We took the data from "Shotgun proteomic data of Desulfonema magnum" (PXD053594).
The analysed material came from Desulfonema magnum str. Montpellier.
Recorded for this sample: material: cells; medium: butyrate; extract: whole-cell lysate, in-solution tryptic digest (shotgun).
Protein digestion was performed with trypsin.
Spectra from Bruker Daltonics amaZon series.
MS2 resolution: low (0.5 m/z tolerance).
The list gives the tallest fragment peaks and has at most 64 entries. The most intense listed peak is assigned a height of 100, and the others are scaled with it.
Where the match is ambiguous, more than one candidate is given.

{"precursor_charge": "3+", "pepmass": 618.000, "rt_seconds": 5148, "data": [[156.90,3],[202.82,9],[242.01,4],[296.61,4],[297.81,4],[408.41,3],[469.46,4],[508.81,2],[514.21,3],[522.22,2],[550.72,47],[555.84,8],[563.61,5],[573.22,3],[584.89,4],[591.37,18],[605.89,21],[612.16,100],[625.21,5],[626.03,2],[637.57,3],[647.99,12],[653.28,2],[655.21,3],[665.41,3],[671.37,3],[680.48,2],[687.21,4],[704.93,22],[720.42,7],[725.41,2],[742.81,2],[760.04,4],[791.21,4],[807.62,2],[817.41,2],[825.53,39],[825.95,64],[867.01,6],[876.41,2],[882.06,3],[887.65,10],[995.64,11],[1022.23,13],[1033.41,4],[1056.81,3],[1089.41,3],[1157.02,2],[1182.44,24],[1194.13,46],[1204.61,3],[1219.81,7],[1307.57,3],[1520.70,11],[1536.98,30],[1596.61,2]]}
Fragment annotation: {"y(5)": 625.21, "y(10)": 995.64, "y(11)^2+": 555.84, "y(12)^2+": 591.37, "y(13)^2+": 647.99, "y(14)^2+": 704.93, "y(15)": 1536.98, "y(16)^2+": 825.53, "y(16)^3+": 550.72, "b(2)": 202.82, "b(6)": 671.37, "b(15)^2+": 720.42, "y(15)-H2O^2+": 760.04, "y(17)-H2O^2+": 867.01, "b(6)-H2O": 653.28, "prec-H2O^3+": 612.16, "y(5) M+1": 626.03}
Best hit: TTIQNIADGGANAIVEHK (prob. 99%)
PTMs: none | Molecular formula: C78H130N24O28 | Theoretical neutral mass: 1850.9486 Da | Matched intensity: 53% | Cleavages seen: 9 of 17 | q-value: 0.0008 | From protein: 2-amino-3,7-dideoxy-D-threo-hept-6-ulosonate synthase (aroA2, A0A975GNG0) | Residues: 43-60 | Protein's organism: Desulfonema magnum | Measured neutral mass: 1850.978 Da